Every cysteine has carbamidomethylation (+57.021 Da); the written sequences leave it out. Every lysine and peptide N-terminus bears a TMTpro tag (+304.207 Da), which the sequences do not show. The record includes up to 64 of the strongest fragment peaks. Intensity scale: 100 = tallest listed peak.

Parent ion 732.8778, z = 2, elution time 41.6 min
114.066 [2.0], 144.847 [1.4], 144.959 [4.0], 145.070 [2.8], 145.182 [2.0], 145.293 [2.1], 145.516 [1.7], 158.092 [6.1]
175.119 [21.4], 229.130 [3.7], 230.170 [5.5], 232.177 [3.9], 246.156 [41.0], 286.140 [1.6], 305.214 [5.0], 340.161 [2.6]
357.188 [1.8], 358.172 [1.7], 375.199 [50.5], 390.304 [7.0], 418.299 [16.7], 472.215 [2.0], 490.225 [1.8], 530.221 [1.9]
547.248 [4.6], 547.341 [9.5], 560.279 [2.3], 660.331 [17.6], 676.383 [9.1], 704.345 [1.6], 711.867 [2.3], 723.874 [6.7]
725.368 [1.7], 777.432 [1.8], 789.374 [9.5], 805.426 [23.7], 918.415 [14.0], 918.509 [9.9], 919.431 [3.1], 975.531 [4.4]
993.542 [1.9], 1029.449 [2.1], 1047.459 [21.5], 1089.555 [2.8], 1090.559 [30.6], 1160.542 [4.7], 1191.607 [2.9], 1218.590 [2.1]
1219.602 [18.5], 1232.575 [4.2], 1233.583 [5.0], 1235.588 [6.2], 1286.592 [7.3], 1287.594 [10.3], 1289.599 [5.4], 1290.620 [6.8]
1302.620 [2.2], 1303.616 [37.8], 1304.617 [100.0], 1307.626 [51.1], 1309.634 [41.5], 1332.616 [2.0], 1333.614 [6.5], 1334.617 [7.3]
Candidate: IEEELGDEAR
Posterior probability: 99%
Modifications: only the fixed ones | Precursor mass error: -1.2 ppm | Matched intensity: 50% | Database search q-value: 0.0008 | Measured neutral mass: 1463.741 Da | Residues the ladder does not order: none
Fragment assignments:
114.066 [2.0] "?", 144.847 [1.4] "?", 144.959 [4.0] "?", 145.070 [2.8] "?", 145.182 [2.0] "?", 145.293 [2.1] "?", 145.516 [1.7] "?", 158.092 [6.1] "y1-17"
175.119 [21.4] "y1", 229.130 [3.7] "y2-17", 230.170 [5.5] "?", 232.177 [3.9] "?", 246.156 [41.0] "y2", 286.140 [1.6] "internal LGD", 305.214 [5.0] "tag ion", 340.161 [2.6] "?"
357.188 [1.8] "y3-18", 358.172 [1.7] "y3-17", 375.199 [50.5] "y3", 390.304 [7.0] "a1", 418.299 [16.7] "b1", 472.215 [2.0] "y4-18", 490.225 [1.8] "y4", 530.221 [1.9] "y5-17"
547.248 [4.6] "y5", 547.341 [9.5] "b2", 560.279 [2.3] "?", 660.331 [17.6] "y6", 676.383 [9.1] "b3", 704.345 [1.6] "?", 711.867 [2.3] "?", 723.874 [6.7] "precursor-18^2"
725.368 [1.7] "?", 777.432 [1.8] "a4", 789.374 [9.5] "y7", 805.426 [23.7] "b4", 918.415 [14.0] "y8", 918.509 [9.9] "b5", 919.431 [3.1] "?", 975.531 [4.4] "b6"
993.542 [1.9] "?", 1029.449 [2.1] "y9-18", 1047.459 [21.5] "y9", 1089.555 [2.8] "?", 1090.559 [30.6] "b7", 1160.542 [4.7] "?", 1191.607 [2.9] "a8", 1218.590 [2.1] "?"
1219.602 [18.5] "b8", 1232.575 [4.2] "?", 1233.583 [5.0] "?", 1235.588 [6.2] "?", 1286.592 [7.3] "?", 1287.594 [10.3] "?", 1289.599 [5.4] "?", 1290.620 [6.8] "?"
1302.620 [2.2] "?", 1303.616 [37.8] "?", 1304.617 [100.0] "?", 1307.626 [51.1] "?", 1309.634 [41.5] "?", 1332.616 [2.0] "?", 1333.614 [6.5] "?", 1334.617 [7.3] "?"

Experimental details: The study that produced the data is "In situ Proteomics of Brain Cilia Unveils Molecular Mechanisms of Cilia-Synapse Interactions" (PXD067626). Taxonomy: Mus musculus. Conditions of this sample: extract: streptavidin-enriched biotinylated proteins. Digestion of the proteins employed trypsin. The fragments were produced by HCD.